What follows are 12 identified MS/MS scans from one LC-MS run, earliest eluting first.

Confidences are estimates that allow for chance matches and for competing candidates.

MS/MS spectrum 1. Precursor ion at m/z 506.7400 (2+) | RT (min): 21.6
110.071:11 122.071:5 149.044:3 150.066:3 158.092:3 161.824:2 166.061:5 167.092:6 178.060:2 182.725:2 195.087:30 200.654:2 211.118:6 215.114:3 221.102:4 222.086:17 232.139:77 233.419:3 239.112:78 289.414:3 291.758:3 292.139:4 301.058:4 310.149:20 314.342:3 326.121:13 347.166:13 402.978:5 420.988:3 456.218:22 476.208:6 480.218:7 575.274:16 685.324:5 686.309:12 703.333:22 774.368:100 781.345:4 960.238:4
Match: THAQVEDGR
Match confidence: 99%
PTMs: none
Labelled peaks: 110.07 immonium H; 158.09 y1-NH3; 211.12 a2; 215.11 y2-NH3; 221.10 b2-H2O; 232.14 y2; 239.11 b2; 292.14 b3-H2O; 310.15 b3; 347.17 y3; 456.22 y8^2; 476.21 y4; 575.27 y5; 685.32 y6-H2O; 686.31 y6-NH3; 703.33 y6; 774.37 y7; 781.35 b7

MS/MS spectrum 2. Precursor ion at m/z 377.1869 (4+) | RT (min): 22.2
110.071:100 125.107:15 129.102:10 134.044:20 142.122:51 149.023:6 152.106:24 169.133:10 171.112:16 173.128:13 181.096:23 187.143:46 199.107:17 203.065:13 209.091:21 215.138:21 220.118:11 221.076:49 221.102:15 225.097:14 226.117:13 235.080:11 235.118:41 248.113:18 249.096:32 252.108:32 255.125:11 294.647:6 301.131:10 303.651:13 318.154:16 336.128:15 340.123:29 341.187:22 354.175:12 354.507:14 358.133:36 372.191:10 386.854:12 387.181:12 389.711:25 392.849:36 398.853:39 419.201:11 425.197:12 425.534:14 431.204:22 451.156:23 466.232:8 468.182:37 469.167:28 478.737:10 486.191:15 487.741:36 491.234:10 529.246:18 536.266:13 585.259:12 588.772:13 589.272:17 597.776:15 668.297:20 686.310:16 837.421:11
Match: LTPHNKETVQHSD
Match confidence: 99%
PTMs: none
Labelled peaks: 110.07 immonium H; 134.04 y1; 171.11 TP-CO internal; 181.10 TP-H2O internal; 187.14 a2; 199.11 TP internal; 203.07 y2-H2O; 215.14 b2; 221.08 y2; 225.10 HS internal; 235.12 PH internal; 252.11 HN internal; 340.12 y3-H2O; 358.13 y3; 398.85 y10^3; 431.20 y11^3; 468.18 y4-H2O; 469.17 y4-NH3; 486.19 y4; 529.25 y9^2; 585.26 y5; 588.77 y10-H2O^2; 589.27 y10-H2O^2+i; 597.78 y10^2; 668.30 y6-H2O; 686.31 y6

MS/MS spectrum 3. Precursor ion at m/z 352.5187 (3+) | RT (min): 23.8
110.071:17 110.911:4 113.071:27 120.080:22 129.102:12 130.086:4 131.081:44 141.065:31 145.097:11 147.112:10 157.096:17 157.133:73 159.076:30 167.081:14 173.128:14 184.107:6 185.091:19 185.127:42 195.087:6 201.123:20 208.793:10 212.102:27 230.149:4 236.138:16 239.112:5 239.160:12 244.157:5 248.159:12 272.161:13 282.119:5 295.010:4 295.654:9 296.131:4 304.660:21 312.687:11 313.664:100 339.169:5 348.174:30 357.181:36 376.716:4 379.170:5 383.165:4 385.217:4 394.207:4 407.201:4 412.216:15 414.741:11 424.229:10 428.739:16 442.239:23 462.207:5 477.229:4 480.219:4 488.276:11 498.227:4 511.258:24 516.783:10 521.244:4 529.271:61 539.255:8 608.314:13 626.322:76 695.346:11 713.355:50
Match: GTALSPSGHTK
Match confidence: 99%
PTMs: none
Labelled peaks: 110.07 immonium H; 129.10 y1-H2O; 130.09 y1-NH3; 131.08 a2; 141.07 b2-H2O; 147.11 y1; 157.10 SP-CO internal; 157.13 AL-CO internal; 159.08 b2; 167.08 SP-H2O internal; 173.13 LS-CO internal; 184.11 y3-H2O^2; 185.09 SP internal; 185.13 AL internal; 195.09 GH internal; 201.12 LS internal; 212.10 b3-H2O; 230.15 y2-H2O; 239.11 HT internal; 248.16 y2; 272.16 ALS internal; 282.12 SGH internal; 304.66 y6-H2O^2; 313.66 y6^2; 348.17 y7-H2O^2; 357.18 y7^2; 379.17 PSGH internal; 383.17 SGHT internal; 385.22 y3; 412.22 b5-H2O; 424.23 y4-H2O; 442.24 y4; 480.22 PSGHT internal; 511.26 y5-H2O; 529.27 y5; 608.31 y6-H2O; 626.32 y6; 695.35 y7-H2O; 713.36 y7

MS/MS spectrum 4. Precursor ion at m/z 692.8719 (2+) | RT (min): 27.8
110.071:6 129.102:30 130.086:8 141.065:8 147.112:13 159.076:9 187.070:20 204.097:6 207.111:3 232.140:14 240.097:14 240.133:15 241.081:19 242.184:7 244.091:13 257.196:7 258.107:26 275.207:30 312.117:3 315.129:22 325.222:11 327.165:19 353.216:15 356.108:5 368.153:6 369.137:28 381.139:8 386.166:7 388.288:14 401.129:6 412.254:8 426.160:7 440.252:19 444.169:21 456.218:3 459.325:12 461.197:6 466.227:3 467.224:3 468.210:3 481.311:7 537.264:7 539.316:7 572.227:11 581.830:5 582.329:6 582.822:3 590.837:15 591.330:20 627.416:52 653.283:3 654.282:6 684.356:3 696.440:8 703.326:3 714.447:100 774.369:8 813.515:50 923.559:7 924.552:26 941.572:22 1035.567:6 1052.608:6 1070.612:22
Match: ADQEQVSPAAIKK
Match confidence: 99%
PTMs: none
Labelled peaks: 129.10 y1-H2O; 130.09 y1-NH3; 147.11 y1; 159.08 a2; 187.07 b2; 240.10 QE-H2O internal; 240.13 PAA internal; 242.18 IK internal; 244.09 DQ internal; 257.20 y2-H2O; 258.11 QE internal; 275.21 y2; 315.13 b3; 327.17 SPAA internal; 353.22 PAAI internal; 368.15 QEQ-H2O internal; 386.17 QEQ internal; 388.29 y3; 426.16 b4-H2O; 444.17 b4; 459.33 y4; 481.31 PAAIK internal; 572.23 b5; 590.84 y11-H2O^2; 591.33 y11-NH3^2; 627.42 y6; 653.28 b6-H2O; 684.36 parent-NH3^2; 696.44 y7-H2O; 714.45 y7; 813.52 y8; 923.56 y9-H2O; 924.55 y9-NH3; 941.57 y9; 1052.61 y10-H2O; 1070.61 y10

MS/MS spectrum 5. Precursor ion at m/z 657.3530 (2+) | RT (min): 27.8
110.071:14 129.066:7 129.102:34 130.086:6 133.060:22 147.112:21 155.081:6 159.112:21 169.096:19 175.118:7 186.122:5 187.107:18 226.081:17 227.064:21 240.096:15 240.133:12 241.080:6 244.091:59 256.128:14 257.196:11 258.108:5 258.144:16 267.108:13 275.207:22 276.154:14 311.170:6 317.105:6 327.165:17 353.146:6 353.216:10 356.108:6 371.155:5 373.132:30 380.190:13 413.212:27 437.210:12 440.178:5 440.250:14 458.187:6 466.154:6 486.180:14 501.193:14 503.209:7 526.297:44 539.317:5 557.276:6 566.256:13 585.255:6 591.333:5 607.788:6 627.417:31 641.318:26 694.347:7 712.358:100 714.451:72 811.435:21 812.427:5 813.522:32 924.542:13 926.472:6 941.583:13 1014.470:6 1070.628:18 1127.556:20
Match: DQEQVSPAAIKK
Match confidence: 99%
PTMs: none
Labelled peaks: 129.10 y1-H2O; 130.09 y1-NH3; 147.11 y1; 226.08 b2-H2O; 227.06 b2-NH3; 240.13 PAA internal; 244.09 b2; 256.13 SPA internal; 257.20 y2-H2O; 275.21 y2; 327.17 SPAA internal; 353.22 PAAI internal; 356.11 b3-NH3; 373.13 b3; 501.19 b4; 591.33 y11-NH3^2; 627.42 y6; 714.45 y7; 813.52 y8; 924.54 y9-NH3; 941.58 y9; 1070.63 y10

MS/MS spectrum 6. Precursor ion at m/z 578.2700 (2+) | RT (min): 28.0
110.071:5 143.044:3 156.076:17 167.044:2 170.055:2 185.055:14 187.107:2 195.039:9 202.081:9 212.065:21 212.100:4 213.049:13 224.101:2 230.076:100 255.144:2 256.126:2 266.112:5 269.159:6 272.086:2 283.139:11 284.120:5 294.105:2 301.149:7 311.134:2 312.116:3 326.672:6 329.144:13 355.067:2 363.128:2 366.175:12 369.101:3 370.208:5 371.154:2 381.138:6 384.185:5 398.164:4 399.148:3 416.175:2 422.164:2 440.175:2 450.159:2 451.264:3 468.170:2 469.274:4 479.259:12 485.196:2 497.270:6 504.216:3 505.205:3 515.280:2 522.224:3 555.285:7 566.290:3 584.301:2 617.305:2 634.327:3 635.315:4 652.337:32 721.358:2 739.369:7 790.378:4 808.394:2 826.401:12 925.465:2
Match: DNVSSPGGATIH at M+1
Match confidence: 90%
PTMs: none
Labelled peaks: 110.07 immonium H; 156.08 y1; 187.11 VS internal; 202.08 a2; 212.07 b2-H2O; 212.10 PGG internal; 213.05 b2-NH3; 230.08 b2; 269.16 y2; 283.14 PGGA internal; 301.15 a3; 311.13 b3-H2O; 312.12 b3-NH3; 326.67 y7^2; 329.14 b3; 370.21 y3; 384.19 PGGAT internal; 398.16 b4-H2O; 399.15 b4-NH3; 416.18 b4; 485.20 b5-H2O; 497.27 PGGATI internal; 555.29 y6; 634.33 y7-H2O; 652.34 y7; 721.36 y8-H2O; 739.37 y8; 808.39 y9-H2O; 826.40 y9; 925.47 y10

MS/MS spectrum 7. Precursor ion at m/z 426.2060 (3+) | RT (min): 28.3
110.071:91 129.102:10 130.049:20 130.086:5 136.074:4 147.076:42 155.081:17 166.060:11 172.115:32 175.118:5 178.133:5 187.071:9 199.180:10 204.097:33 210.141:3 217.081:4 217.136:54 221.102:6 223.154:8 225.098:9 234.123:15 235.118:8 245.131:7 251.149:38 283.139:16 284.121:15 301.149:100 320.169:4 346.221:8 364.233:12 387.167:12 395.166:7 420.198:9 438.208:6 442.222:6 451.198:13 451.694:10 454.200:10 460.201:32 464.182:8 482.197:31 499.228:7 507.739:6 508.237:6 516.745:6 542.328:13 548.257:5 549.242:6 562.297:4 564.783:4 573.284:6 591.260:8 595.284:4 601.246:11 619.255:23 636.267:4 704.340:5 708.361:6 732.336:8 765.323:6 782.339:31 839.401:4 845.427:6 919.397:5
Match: MLLHSEQHPGQ
Match confidence: 99%
PTMs: none
Labelled peaks: 110.07 immonium H; 130.05 y1-NH3; 147.08 y1; 155.08 PG internal; 187.07 y2-NH3; 204.10 y2; 217.08 SE internal; 217.14 a2; 223.15 LH-CO internal; 225.10 HS internal; 235.12 HP internal; 245.13 b2; 251.15 LH internal; 283.14 y3-H2O; 284.12 y3-NH3; 301.15 y3; 364.23 LLH internal; 395.17 EQH internal; 420.20 parent-H2O^3; 438.21 y4; 451.20 y8-H2O^2; 460.20 y8^2; 482.20 HSEQ internal; 507.74 y9-H2O^2; 508.24 y9-H2O^2+i; 516.75 y9^2; 549.24 y5-NH3; 573.28 y10^2; 782.34 y7; 839.40 b7; 919.40 y8

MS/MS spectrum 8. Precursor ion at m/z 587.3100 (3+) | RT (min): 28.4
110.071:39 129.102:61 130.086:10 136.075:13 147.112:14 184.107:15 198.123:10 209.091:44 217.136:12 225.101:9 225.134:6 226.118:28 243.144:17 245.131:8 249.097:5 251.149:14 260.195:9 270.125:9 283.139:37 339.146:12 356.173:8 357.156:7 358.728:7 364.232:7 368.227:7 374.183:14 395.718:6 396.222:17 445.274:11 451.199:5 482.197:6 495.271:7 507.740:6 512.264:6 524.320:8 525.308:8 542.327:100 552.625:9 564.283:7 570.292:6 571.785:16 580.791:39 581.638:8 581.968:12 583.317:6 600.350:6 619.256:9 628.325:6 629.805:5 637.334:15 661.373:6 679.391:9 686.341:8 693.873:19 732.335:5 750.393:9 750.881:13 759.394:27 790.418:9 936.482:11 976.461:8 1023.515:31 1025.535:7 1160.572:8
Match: [+43.0058]-AKMLLHSEQHPGQLK
Match confidence: 99%
PTMs: carbamylation on the N-terminus
Labelled peaks: 110.07 immonium H; 129.10 y1-H2O; 130.09 y1-NH3; 147.11 y1; 217.14 ML-CO internal; 225.13 b2-H2O; 226.12 b2-NH3; 243.14 b2; 245.13 ML internal; 251.15 LH internal; 260.20 y2; 283.14 PGQ internal; 356.17 b3-H2O; 357.16 b3-NH3; 364.23 LLH internal; 374.18 b3; 395.72 y7-NH3^2; 396.22 PGQL internal; 445.27 y4; 482.20 HSEQ internal; 495.27 MLLH internal; 512.26 y9^2; 525.31 y5-NH3; 542.33 y5; 571.79 y10-H2O^2; 580.79 y10^2; 581.64 parent-NH3^3; 581.97 parent-NH3^3+i; 583.32 b5-NH3; 600.35 b5; 628.33 y11-H2O^2; 637.33 y11^2; 679.39 y6; 693.87 y12^2; 750.39 y13-H2O^2; 759.39 y13^2; 790.42 y7-NH3; 936.48 y8; 1023.52 y9; 1160.57 y10

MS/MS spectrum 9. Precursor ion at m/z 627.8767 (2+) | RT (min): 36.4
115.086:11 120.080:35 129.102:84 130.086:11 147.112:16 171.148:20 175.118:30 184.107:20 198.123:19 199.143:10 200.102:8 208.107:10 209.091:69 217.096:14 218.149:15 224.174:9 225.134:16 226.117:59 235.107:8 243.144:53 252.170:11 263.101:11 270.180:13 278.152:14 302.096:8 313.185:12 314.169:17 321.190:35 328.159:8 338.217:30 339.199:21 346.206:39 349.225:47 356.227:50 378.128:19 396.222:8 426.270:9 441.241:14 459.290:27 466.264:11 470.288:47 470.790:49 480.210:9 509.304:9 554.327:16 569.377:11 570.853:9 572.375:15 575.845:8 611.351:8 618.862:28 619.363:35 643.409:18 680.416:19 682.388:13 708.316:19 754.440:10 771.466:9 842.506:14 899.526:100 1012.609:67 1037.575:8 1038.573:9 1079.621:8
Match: IQLGAQALLGAAK at M+1
Match confidence: 90%
PTMs: none
Labelled peaks: 129.10 y1-H2O; 130.09 y1-NH3; 147.11 y1; 200.10 GAA internal; 218.15 y2; 313.19 QAL internal; 328.16 GAQA internal; 346.21 y4; 426.27 QALL internal; 459.29 y5; 466.26 b5-NH3; 572.38 y6; 611.35 b6; 618.86 parent-NH3^2; 619.36 parent-NH3^2+i; 643.41 y7; 682.39 b7; 754.44 y8-NH3; 771.47 y8; 842.51 y9; 899.53 y10; 1012.61 y11

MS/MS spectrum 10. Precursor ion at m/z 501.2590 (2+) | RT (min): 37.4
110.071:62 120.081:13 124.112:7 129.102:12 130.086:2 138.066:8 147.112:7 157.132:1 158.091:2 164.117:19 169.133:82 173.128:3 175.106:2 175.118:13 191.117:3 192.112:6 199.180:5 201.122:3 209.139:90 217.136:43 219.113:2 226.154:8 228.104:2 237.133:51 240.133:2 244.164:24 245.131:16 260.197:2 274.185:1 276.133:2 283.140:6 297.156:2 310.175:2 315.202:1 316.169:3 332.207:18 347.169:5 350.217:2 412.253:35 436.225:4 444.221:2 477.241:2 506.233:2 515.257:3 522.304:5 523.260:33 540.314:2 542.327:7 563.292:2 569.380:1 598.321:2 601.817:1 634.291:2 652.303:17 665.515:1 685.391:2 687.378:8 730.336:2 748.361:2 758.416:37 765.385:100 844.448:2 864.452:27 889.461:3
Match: HVLESGGFR
Match confidence: 99%
PTMs: none
Labelled peaks: 110.07 immonium H; 120.08 immonium F; 158.09 y1-NH3; 175.12 y1; 209.14 a2; 237.13 b2; 240.13 b4^2; 332.21 b3-H2O; 350.22 b3; 436.23 y4; 506.23 y5-NH3; 523.26 y5; 634.29 y6-H2O; 652.30 y6; 748.36 y7-NH3; 765.39 y7; 864.45 y8
Likely co-fragmented peptide: LMAFQPAPK (2+, m/z 501.78): 147.11 y1; 244.16 y2; 245.13 b2; 315.20 y3; 316.17 b3; 412.25 y4; 540.31 y5; 687.38 y6; 758.42 y7; 889.46 y8

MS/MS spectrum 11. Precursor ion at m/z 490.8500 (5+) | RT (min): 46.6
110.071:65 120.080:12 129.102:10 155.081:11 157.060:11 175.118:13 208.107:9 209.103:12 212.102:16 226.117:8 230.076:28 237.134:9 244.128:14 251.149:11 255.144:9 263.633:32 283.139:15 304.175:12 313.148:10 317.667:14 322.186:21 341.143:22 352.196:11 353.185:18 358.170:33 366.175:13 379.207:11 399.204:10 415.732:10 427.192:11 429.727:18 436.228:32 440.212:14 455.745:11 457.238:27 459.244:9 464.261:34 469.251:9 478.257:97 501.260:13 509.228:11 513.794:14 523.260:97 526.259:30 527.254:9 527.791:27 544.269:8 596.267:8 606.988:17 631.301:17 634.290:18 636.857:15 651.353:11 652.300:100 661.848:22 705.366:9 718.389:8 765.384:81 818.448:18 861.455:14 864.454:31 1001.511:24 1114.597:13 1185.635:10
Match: KDNVSSPGGATIHALHVLESGGFR at M+1
Match confidence: 90%
PTMs: none
Labelled peaks: 110.07 immonium H; 120.08 immonium F; 155.08 PG internal; 175.12 y1; 209.10 HA internal; 212.10 PGG internal; 226.12 b2-H2O; 230.08 DN internal; 237.13 HV internal; 244.13 b2; 251.15 IH internal; 263.63 b5-H2O^2; 283.14 PGGA internal; 304.18 y2-H2O; 322.19 y2; 341.14 b3-NH3; 352.20 TIH internal; 358.17 b3; 379.21 y3; 436.23 y4; 440.21 b4-NH3; 457.24 b4; 459.24 HALH internal; 501.26 y9^2; 523.26 y5; 526.26 b5-H2O; 544.27 b5; 606.99 y18^3; 631.30 b6; 634.29 y6-H2O; 652.30 y6; 661.85 y12^2; 718.39 y13^2; 765.38 y7; 861.46 y17^2; 864.45 y8; 1001.51 y9; 1114.60 y10; 1185.64 y11

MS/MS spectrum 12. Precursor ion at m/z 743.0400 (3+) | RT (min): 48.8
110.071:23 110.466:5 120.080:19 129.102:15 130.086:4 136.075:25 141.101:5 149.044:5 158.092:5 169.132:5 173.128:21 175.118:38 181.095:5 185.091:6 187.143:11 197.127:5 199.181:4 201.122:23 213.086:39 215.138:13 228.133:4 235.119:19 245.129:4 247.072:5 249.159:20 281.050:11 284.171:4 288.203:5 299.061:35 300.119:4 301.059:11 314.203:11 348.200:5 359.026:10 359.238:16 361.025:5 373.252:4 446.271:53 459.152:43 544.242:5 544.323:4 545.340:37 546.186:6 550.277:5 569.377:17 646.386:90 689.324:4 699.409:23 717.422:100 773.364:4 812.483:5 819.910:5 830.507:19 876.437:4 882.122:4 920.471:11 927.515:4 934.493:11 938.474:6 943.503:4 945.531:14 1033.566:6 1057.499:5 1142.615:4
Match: [+42.0106]-AAHKIMASSPDMDLATVSALR
Match confidence: 99%
PTMs: acetylation on the N-terminus
Labelled peaks: 110.07 immonium H; 158.09 y1-NH3; 173.13 TV-CO internal; 175.12 y1; 185.09 b2; 201.12 TV internal; 213.09 PD internal; 245.13 IM internal; 247.07 DM internal; 288.20 y2; 300.12 SPD internal; 359.24 y3; 446.27 y4; 459.15 PDMD internal; 545.34 y5; 646.39 y6; 699.41 y7-H2O; 717.42 y7; 830.51 y8; 927.52 y9-H2O; 945.53 y9

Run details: Organism of origin: Homo sapiens. Which fragmentation method? HCD.